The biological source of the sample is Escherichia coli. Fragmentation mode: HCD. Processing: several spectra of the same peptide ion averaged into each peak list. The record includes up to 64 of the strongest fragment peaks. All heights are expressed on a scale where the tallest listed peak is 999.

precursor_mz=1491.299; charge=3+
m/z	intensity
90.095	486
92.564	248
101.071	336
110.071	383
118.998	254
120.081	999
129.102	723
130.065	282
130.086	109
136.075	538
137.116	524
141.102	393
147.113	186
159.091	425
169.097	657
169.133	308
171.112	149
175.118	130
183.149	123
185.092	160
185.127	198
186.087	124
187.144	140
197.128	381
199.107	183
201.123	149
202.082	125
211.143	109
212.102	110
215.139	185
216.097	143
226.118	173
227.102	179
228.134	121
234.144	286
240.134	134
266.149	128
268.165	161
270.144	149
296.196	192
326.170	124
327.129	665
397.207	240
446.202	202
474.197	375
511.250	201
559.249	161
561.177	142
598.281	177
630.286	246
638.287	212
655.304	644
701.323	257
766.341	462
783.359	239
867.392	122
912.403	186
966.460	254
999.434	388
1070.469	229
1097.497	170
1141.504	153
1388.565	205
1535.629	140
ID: AKDGEHQTVMMGWTGDN[+0.9840]GDPDNFFATLFSC[+57.0215]AASEQGSNYSK
Est. probability: 75%
Not ruled out: AKDGEHQTVMMGWTGDNGDPDN[+0.9840]FFATLFSC[+57.0215]AASEQGSNYSK (prob. 15%)
From protein: Dipeptide-binding protein (dppA, P23847); Residues: 421-461; Organism: Escherichia coli
Peaks accounted for, assuming the first:
y(1)	147.113
y(2)	234.144
y(3)	397.207
y(3)²⁺	199.107
y(4)	511.250
y(5)	598.281
y(6)	655.304
y(7)	783.359
y(8)	912.403
y(9)	999.434
y(10)	1070.469
y(11)	1141.504
y(13)	1388.565
y(14)	1535.629
b(6)	638.287
b(7)	766.341
b(8)	867.392
b(9)	966.460
b(10)	1097.497
y(1)-H2O	129.102
y(1)-NH3	130.086
int QG	186.087
int TL-CO	187.144
int TL-H2O	197.128
int TV	201.123
int SN	202.082
int TL	215.139
int PDN	327.129
int PDNF	474.197
Q immonium	101.071
H immonium	110.071
F immonium	120.081
Y immonium	136.075
W immonium	159.091